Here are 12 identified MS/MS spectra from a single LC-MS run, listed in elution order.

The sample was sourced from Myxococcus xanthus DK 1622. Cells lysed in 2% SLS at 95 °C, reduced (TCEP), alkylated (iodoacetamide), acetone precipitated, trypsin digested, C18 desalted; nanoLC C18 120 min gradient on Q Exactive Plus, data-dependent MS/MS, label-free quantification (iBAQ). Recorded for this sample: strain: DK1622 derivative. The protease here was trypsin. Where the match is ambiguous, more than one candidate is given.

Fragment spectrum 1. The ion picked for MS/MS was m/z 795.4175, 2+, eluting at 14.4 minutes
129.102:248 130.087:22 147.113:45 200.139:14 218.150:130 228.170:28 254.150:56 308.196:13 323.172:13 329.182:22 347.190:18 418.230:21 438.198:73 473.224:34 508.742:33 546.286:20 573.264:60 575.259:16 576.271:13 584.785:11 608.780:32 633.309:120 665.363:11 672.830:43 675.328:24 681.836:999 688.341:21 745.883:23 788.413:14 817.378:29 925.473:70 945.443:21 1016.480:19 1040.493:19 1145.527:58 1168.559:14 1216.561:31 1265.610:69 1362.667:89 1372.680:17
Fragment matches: 681.84 = y12^2 | 129.10 = y1-H2O | 218.15 = y2 | 633.31 = y11^2 | 1362.67 = y12 | 438.20 = int(PPQD) | 925.47 = y8 | 1265.61 = y11 | 147.11 = y1 | 672.83 = y12-H2O^2 | 228.17 = b2 | 675.33 = y6 | 745.88 = y13^2 | 130.09 = y1-NH3 | 329.18 = y3-H2O | 418.23 = y4 | 688.34 = int(PPQDHI) | 546.29 = y5 | 1040.49 = y9 | 347.19 = y3 | 1372.68 = b12 | 575.26 = int(PPQDH) | 1168.56 = y10 | 200.14 = y2-H2O | 788.41 = y7 | 308.20 = b3-NH3 | 323.17 = int(PPQ) | 576.27 = y10-NH3^2 | 665.36 = b6 | 584.79 = y10^2
ID: VKPPQDHIEQAEAK - confident
Mods: none
Source protein: fructose-bisphosphate aldolase (MXAN_3743, Q1D5Z8)
Precursor neutral mass: 1588.820 Da

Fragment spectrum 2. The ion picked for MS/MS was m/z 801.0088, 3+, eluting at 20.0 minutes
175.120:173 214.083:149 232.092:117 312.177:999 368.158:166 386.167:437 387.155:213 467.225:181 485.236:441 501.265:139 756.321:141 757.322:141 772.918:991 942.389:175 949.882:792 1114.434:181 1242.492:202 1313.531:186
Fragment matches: 312.18 = y2 | 949.88 = y18^2 | 485.24 = b6-H2O | 386.17 = b5-H2O | 1242.49 = y11 | 1313.53 = y12 | 1114.43 = y10 | 942.39 = y8 | 175.12 = y1 | 214.08 = b3-H2O | 756.32 = y6 | 232.09 = b3
ID: SSGATVPSSDAQAQGDADAEEDHR - fairly confident
Mods: none
Source protein: Conserved domain protein (MXAN_2993, Q1D821)
Precursor neutral mass: 2400.005 Da

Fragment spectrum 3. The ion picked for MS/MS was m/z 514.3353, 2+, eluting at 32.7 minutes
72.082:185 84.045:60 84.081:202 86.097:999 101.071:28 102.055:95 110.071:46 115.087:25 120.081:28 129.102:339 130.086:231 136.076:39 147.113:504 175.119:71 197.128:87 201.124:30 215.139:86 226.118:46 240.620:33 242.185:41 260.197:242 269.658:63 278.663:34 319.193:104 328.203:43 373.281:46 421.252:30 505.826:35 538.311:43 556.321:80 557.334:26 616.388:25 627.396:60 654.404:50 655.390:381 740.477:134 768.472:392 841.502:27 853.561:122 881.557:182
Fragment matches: 86.10 = immonium L/I | 147.11 = y1 | 768.47 = b7 | 655.39 = b6 | 129.10 = y1-H2O | 260.20 = y2 | 130.09 = y1-NH3 | 84.08 = immonium K-NH3 | 72.08 = immonium V | 881.56 = b8 | 740.48 = a7 | 853.56 = a8 | 319.19 = b6-H2O^2 | 556.32 = b5 | 269.66 = b5-H2O^2 | 627.40 = a6 | 84.05 = immonium Q-NH3 | 373.28 = y3 | 538.31 = b5-H2O | 242.19 = y2-H2O | 505.83 = parent-NH3^2 | 278.66 = b5^2 | 201.12 = int(VT) | 101.07 = immonium Q
ID: RAQVTVLLK - confident
Mods: none
Source protein: Translation initiation factor IF-3 (infC, Q1DES4)
Precursor neutral mass: 1026.656 Da

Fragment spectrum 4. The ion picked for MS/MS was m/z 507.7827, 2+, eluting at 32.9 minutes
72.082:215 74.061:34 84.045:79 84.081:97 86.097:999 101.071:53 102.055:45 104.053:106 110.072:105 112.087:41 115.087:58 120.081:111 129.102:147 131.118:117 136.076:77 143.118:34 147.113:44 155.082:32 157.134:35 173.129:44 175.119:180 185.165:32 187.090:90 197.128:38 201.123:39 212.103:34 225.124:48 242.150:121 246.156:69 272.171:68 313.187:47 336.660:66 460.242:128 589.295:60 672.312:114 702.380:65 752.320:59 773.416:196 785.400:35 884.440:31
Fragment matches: 86.10 = immonium L/I | 72.08 = immonium V | 773.42 = y7 | 175.12 = y1 | 242.15 = b2 | 84.05 = immonium E-H2O | 702.38 = y6 | 589.30 = y5 | 101.07 = immonium Q | 225.12 = b2-NH3 | 313.19 = b3 | 102.06 = immonium E | 112.09 = immonium R-NH3 | 884.44 = y8-NH3
ID: LQALEGVER - confident
Mods: none
Source protein: Non-ribosomal peptide synthetase (MXAN_1291, Q1DCS5)
Precursor neutral mass: 1013.551 Da

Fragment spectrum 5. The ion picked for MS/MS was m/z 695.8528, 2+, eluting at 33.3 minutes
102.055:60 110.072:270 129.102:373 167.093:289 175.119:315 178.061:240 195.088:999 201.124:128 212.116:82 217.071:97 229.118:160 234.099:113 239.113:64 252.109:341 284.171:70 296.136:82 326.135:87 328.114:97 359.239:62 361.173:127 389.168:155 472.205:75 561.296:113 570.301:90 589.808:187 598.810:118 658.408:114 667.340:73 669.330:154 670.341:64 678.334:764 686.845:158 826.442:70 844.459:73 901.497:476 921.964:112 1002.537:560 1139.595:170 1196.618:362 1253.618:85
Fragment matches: 195.09 = b2 | 1002.54 = y9 | 901.50 = y8 | 1196.62 = y11 | 252.11 = b3 | 175.12 = y1 | 167.09 = a2 | 110.07 = immonium H | 589.81 = y11-H2O^2 | 1139.60 = y10 | 686.85 = parent-H2O^2 | 389.17 = b4 | 361.17 = a4 | 598.81 = y11^2 | 658.41 = y5 | 234.10 = b3-H2O | 561.30 = y10-H2O^2 | 570.30 = y10^2 | 296.14 = int(GHT) | 472.21 = b5-H2O | 667.34 = y12^2 | 239.11 = int(HT) | 359.24 = y3 | 102.06 = immonium E
ID: GHGHTGGEIWAIR - confident
Mods: none
Source protein: Oxidase, FAD binding (MXAN_1676, Q1DBP5)
Precursor neutral mass: 1389.691 Da

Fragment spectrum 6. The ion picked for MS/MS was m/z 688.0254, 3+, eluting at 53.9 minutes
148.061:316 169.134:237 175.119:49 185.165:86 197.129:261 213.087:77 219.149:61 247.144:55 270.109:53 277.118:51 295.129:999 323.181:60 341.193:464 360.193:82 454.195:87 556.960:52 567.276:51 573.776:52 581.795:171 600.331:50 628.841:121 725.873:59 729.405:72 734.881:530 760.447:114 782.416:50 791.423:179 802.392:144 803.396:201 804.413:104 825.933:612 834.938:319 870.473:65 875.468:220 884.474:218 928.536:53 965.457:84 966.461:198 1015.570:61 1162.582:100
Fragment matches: 295.13 = y2 | 825.93 = b17-H2O^2 | 734.88 = b15^2 | 341.19 = b3 | 834.94 = b17^2 | 148.06 = y1 | 875.47 = b18-H2O^2 | 884.47 = b18^2 | 791.42 = b16^2 | 628.84 = b13^2 | 760.45 = b7 | 454.20 = int(PSGPD) | 213.09 = int(PD) | 219.15 = int(VF-CO) | 1015.57 = b10 | 323.18 = b3-H2O | 725.87 = b15-H2O^2 | 247.14 = int(VF) | 270.11 = int(GPD) | 928.54 = b9 | 277.12 = y2-H2O | 567.28 = int(PSGPDI) | 600.33 = b12^2 | 782.42 = b16-H2O^2
ID: SPRPPPKPASPSGPDISVFE - confident
Mods: none
Source protein: non-specific serine/threonine protein kinase (MXAN_3338, Q1D736)
Precursor neutral mass: 2061.054 Da

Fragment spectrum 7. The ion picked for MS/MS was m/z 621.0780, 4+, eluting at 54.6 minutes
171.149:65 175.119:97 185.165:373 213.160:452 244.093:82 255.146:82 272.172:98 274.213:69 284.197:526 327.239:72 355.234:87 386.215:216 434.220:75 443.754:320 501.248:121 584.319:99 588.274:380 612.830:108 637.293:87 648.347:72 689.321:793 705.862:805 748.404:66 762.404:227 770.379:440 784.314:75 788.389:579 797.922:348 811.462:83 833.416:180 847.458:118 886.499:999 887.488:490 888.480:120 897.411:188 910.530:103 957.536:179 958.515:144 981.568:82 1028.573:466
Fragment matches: 705.86 = b15^2 | 689.32 = y6 | 788.39 = y7 | 770.38 = y7-H2O | 588.27 = y5 | 797.92 = b17^2 | 762.40 = b16^2 | 386.22 = y3 | 888.48 = b19-NH3^2 | 847.46 = b18^2 | 612.83 = b13^2 | 910.53 = b9 | 584.32 = b12^2 | 272.17 = y2 | 175.12 = y1 | 811.46 = b8 | 244.09 = int(GEG) | 981.57 = b10 | 255.15 = y2-NH3 | 648.35 = b14^2
ID: GKRPLMGAVAGEGADLAVVTSDNPR - confident
Mods: none
Source protein: UDP-N-acetylmuramoyl-L-alanyl-D-glutamate--2,6-diaminopimelate ligase (murE, Q1D0S5)
Precursor neutral mass: 2480.283 Da
Probable second peptide in the scan: VLAAPTEALTVR/2 at m/z 620.87, with 213.16 = b2 | 284.20 = b3 | 355.23 = b4 | 886.50 = y8 | 957.54 = y9 | 1028.57 = y10

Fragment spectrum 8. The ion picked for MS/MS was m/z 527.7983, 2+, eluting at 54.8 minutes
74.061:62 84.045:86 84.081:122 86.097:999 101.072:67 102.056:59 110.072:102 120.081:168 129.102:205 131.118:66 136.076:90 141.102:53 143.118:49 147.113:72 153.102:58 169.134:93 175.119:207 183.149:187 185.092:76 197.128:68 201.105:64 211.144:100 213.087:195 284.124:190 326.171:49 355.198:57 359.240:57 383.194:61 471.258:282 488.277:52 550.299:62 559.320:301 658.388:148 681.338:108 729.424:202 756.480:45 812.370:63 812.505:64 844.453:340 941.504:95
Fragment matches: 86.10 = immonium L/I | 844.45 = y8 | 559.32 = y5 | 471.26 = y9^2 | 175.12 = y1 | 729.42 = y7 | 213.09 = int(PD) | 284.12 = int(PDA) | 183.15 = a2 | 658.39 = y6 | 211.14 = b2 | 941.50 = y9 | 84.05 = immonium E-H2O | 185.09 = int(PD-CO) | 383.19 = int(PDAV) | 102.06 = immonium E | 359.24 = y3 | 326.17 = b3
ID: LPDAVAEALR - confident
Mods: none
Source protein: TssC1 N-terminal domain-containing protein (MXAN_0113, Q1DG27)
Precursor neutral mass: 1053.582 Da

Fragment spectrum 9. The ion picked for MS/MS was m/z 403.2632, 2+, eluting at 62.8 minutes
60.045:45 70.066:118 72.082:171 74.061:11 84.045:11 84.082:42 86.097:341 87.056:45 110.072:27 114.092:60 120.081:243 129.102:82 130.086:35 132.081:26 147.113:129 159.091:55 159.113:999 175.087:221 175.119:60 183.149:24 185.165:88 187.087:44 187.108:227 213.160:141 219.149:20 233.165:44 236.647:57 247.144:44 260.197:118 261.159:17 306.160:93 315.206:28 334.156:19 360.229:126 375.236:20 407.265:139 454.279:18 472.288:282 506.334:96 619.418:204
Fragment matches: 159.11 = a2 | 86.10 = immonium L/I | 120.08 = immonium F | 187.11 = b2 | 619.42 = y5 | 72.08 = immonium V | 213.16 = int(VI) | 407.27 = y3 | 147.11 = y1 | 360.23 = int(IVF) | 260.20 = y2 | 506.33 = y4 | 185.17 = int(VI-CO) | 129.10 = y1-H2O | 60.05 = a1 | 233.17 = int(FL-CO) | 247.14 = int(VF) | 84.08 = immonium K-NH3 | 130.09 = y1-NH3 | 219.15 = int(VF-CO) | 261.16 = int(FL)
ID: SVIVFLK - confident
Mods: none
Source protein: GmrSD restriction endonucleases N-terminal domain-containing protein (MXAN_0098, Q1DG42)
Precursor neutral mass: 804.512 Da

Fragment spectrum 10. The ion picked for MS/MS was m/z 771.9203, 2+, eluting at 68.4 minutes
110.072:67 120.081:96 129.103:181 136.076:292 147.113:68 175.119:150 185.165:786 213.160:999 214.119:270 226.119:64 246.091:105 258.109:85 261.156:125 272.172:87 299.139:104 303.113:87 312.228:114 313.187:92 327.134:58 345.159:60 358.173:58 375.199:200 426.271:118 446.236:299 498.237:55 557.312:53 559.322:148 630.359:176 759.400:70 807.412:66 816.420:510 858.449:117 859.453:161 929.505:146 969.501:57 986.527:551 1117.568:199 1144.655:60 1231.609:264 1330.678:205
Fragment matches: 213.16 = b2 | 185.17 = a2 | 986.53 = y10 | 816.42 = y8 | 446.24 = y4 | 214.12 = int(VN) | 1231.61 = y12 | 1330.68 = y13 | 375.20 = y3 | 1117.57 = y11 | 129.10 = y1-H2O | 630.36 = y6 | 559.32 = y5 | 929.51 = y9 | 261.16 = y2 | 426.27 = b4 | 312.23 = b3 | 246.09 = int(NM) | 313.19 = int(VVN) | 303.11 = int(NMG) | 258.11 = int(GEA) | 759.40 = y7 | 147.11 = y1 | 345.16 = int(VNM) | 358.17 = y3-NH3 | 969.50 = y10-NH3 | 557.31 = b5
ID: IVVNMGLGEALANNK - confident
Mods: none
Source protein: Large ribosomal subunit protein uL5 (rplE, Q1D763)
Precursor neutral mass: 1541.826 Da

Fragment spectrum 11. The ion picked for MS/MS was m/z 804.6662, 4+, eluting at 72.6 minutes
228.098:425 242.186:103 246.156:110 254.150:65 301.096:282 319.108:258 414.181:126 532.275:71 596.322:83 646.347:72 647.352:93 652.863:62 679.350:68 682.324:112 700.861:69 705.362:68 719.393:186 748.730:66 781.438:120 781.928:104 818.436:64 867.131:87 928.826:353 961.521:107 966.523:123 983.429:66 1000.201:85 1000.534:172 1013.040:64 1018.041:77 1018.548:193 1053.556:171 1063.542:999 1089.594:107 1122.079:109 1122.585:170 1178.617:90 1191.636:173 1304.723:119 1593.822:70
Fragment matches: 1063.54 = y9 | 928.83 = y27^3 | 301.10 = b3-H2O | 319.11 = b3 | 1191.64 = y10 | 1000.53 = y29^3 M+1 | 1053.56 = y20^2 | 1122.59 = y21^2 M+1 | 414.18 = b4-H2O | 966.52 = y28^3 | 781.44 = y14^2 | 1304.72 = y11 | 246.16 = y2 | 1122.08 = y21^2 | 242.19 = int(IK) | 1178.62 = y22^2 | 867.13 = y25^3 | 1000.20 = y29^3 | 596.32 = y10^2 | 1018.04 = y19^2 | 532.28 = y9^2 | 652.86 = y11^2
ID: GC(cam)TIGQGSVLHASTVADGTVIKPYSVLEEAR - fairly confident
Mods: carbamidomethylation on C2
Source protein: Bifunctional protein GlmU (glmU, Q1DCI1)
Precursor neutral mass: 3214.636 Da

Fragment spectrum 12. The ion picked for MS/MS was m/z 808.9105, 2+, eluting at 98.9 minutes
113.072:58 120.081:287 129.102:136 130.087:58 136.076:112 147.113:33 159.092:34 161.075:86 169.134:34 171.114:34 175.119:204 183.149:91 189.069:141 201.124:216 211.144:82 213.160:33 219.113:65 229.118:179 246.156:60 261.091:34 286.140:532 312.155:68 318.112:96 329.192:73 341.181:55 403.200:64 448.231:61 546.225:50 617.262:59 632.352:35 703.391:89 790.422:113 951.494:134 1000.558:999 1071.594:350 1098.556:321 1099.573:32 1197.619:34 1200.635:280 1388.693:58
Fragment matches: 1000.56 = y9 | 286.14 = b3 | 1071.59 = y10 | 1200.64 = y11 | 201.12 = a2 | 175.12 = y1 | 229.12 = b2 | 189.07 = int(GM) | 790.42 = y7 | 318.11 = int(GME) | 183.15 = int(PL-CO) | 703.39 = y6 | 161.08 = int(GM-CO) | 211.14 = int(PL) | 448.23 = y3 | 617.26 = b6 | 1388.69 = y13 | 546.23 = b5 | 632.35 = y5 | 159.09 = immonium W | 171.11 = int(LG) | 261.09 = int(ME)
ID: DLGMEAPLSAALSWR - confident
Mods: none
Source protein: Macroglobulin domain-containing protein (MXAN_0812, Q1DE48)
Precursor neutral mass: 1615.806 Da